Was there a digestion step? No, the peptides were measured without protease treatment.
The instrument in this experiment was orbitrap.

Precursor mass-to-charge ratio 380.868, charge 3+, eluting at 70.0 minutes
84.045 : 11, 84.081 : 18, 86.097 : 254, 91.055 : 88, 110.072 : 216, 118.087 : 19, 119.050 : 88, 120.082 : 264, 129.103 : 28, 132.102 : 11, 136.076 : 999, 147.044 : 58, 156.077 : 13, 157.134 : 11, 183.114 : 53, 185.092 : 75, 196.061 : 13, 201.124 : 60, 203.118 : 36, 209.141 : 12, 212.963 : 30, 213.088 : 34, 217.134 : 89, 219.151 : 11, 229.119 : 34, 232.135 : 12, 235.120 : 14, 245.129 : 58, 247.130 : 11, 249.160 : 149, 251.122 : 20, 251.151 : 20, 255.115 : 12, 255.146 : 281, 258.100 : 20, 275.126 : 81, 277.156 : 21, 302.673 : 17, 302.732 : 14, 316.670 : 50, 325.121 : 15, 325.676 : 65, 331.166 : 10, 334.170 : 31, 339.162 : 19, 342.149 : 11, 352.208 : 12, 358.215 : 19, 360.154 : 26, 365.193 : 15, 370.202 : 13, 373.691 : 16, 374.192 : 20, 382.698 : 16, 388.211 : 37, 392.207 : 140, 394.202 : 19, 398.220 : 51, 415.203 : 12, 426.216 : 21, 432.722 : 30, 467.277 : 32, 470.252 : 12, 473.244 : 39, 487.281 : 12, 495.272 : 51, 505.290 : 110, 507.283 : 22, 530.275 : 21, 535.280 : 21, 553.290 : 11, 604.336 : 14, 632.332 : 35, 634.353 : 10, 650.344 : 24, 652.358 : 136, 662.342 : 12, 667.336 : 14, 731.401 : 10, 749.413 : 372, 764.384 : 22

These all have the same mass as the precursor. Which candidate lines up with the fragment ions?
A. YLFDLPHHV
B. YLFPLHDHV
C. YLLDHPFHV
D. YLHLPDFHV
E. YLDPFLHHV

YLDPFLHHV, candidate E. Matching b and y ions: 6 for A, 5 for B, 4 for C, 4 for D and 8 for E.

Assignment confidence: very high, 99%
Annotated peaks:
86.097  immonium L/I
110.072  immonium H
118.087  y1
120.082  immonium F
136.076  immonium Y
185.092  internal-DP-28
201.124  internal-LD-28
213.088  internal-DP
217.134  internal-PF-28
229.119  internal-LD
245.129  internal-PF
247.130  internal-HH-28
249.160  a2
251.151  internal-LH
255.146  y2
275.126  internal-HH
277.156  b2
358.215  internal-PFL
360.154  internal-DPF
374.192  y3-18
388.211  internal-LHH
392.207  y3
398.220  internal-FLH
432.722  y7^2
473.244  internal-LDPF
487.281  y4-18
495.272  internal-PFLH
505.290  y4
535.280  internal-FLHH
632.332  internal-PFLHH
652.358  y5
749.413  y6